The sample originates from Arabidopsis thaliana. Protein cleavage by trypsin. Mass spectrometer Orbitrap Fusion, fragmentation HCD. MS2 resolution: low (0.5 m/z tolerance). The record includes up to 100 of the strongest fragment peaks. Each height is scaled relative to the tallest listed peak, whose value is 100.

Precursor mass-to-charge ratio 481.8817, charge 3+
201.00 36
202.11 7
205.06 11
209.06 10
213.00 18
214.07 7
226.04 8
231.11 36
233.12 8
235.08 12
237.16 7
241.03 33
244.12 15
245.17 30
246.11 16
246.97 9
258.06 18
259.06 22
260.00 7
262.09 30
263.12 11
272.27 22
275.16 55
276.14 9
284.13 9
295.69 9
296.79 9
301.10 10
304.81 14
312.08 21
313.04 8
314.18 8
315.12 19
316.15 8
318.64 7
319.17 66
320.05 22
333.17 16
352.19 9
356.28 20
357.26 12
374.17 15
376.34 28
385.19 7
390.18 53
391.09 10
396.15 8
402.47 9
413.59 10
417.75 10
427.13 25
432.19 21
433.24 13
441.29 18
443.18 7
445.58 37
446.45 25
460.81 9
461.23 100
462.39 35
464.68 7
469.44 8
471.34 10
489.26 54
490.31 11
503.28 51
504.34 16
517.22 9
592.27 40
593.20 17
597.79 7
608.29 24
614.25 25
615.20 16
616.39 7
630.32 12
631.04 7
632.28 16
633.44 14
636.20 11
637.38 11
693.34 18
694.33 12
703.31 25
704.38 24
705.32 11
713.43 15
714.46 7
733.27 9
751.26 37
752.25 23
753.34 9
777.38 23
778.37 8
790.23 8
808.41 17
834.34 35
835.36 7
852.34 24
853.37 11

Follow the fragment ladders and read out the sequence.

For the precursor at m/z 481.8817 in charge state 3+, the neutral mass is 1442.623 Da.

In the y series, reading runs from the C-terminus and begins at water plus a proton (19.018):
y2 262.09: +243.07 = a gap (could be D + K/Q, or E + N, or G + W, or R + S, in either order)
y3 333.17: +71.08 = A
y4 390.18: +57.01 = G
y5 461.23: +71.05 = A
y6 592.27: +131.04 = M
y7 693.34: +101.07 = T
y8 808.41: +115.07 = D
Difference between MH+ and the last y ion: 635.22 = a gap that this step does not resolve

b ions read from the N-terminal end; the starting point is a proton (1.007):
b2 275.16: +274.15 = perhaps H + H
b3 374.17: +99.01 = V
b4 489.26: +115.09 = D
b5 636.20: +146.94 = F
b6 751.26: +115.06 = D
b7 852.34: +101.08 = T

Result: (274.15 Da)VDFDTMAGA(243.07 Da), incomplete where a mass is shown.

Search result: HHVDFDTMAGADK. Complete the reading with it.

274.15 Da is HH, whose residues add up to 274.118.
243.07 Da is DK, whose residues add up to 243.122.
Its calculated mass is 1442.625 Da, and the precursor gives 1442.623.

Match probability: 99%
Fragment assignments:
y2	262.09
y3	333.17
y4	390.18
y5	461.23
y5^2	231.11
y6	592.27
y6^2	296.79
y7	693.34
y8	808.41
b2	275.16
b3	374.17
b4	489.26
b5	636.20
b5^2	318.64
b6	751.26
b6^2	376.34
b7	852.34
y2-H2O	244.12
y3-H2O	315.12
y5-H2O	443.18
b7-H2O	834.34
y4 13C	391.09
y5 13C	462.39
b4 13C	490.31
y6 13C	593.20
b6 13C	752.25
b7-H2O 13C	835.36
b7 13C	853.37